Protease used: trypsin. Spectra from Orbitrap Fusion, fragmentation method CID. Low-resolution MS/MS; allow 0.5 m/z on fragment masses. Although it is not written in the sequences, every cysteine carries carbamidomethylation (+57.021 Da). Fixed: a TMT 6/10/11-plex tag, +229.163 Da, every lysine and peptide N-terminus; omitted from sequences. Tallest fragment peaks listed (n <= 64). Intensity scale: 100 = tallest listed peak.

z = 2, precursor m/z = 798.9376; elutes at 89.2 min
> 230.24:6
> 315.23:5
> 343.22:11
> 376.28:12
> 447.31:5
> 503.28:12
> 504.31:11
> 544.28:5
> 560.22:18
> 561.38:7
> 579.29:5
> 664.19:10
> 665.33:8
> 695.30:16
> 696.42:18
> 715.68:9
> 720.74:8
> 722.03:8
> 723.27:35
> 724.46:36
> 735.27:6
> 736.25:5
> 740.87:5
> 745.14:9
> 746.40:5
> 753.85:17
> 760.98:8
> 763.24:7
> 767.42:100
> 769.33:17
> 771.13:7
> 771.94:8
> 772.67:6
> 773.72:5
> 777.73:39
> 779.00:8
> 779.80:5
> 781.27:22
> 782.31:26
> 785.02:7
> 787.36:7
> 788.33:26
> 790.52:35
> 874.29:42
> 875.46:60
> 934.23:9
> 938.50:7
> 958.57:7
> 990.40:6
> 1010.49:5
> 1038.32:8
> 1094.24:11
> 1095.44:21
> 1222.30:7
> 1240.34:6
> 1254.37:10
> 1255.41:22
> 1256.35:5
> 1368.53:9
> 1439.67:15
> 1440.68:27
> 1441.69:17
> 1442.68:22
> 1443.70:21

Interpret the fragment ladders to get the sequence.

The neutral mass is 1595.861 Da for the 2+ precursor at m/z 798.9376.

y series (read from the C-terminus; start 19.018, water plus a proton):
y1 376.28: +357.26 = K(+229.16)
y3 664.19: +287.91 = possibly C(+57.02) + Q
y4 777.73: +113.54 = L/I
y5 874.29: +96.56 = P
y 1254.37: +380.08 = an unresolved gap
From the end of the y ladder to the whole peptide (MH+): 342.50 = L/I with the terminal +229.16

b ions in order from the N-terminus, measured from a proton (1.007):
b1 343.22: +342.21 = L/I with the terminal +229.16
b2 503.28: +160.06 = C(+57.02)
b3 560.22: +56.94 = G
b4 723.27: +163.05 = Y

The steps fix LCGYPL<287.91>K, where a mass stands for residues that they leave open. Leu and Ile weigh the same, so both are written L.

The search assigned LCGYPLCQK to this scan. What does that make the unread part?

C(+57.02)Q weighs 288.089, for the gap of 287.91.
Its calculated mass is 1595.857 Da, and the precursor gives 1595.861.

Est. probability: 0.99
Peak identities: a1 = 315.23 | b1 = 343.22 | y1 = 376.28 | b2 = 503.28 | b3 = 560.22 | b3 isotope = 561.38 | y3 = 664.19 | a4 = 695.30 | b4 = 723.27 | y4 = 777.73 | y5 = 874.29 | y8 = 1254.37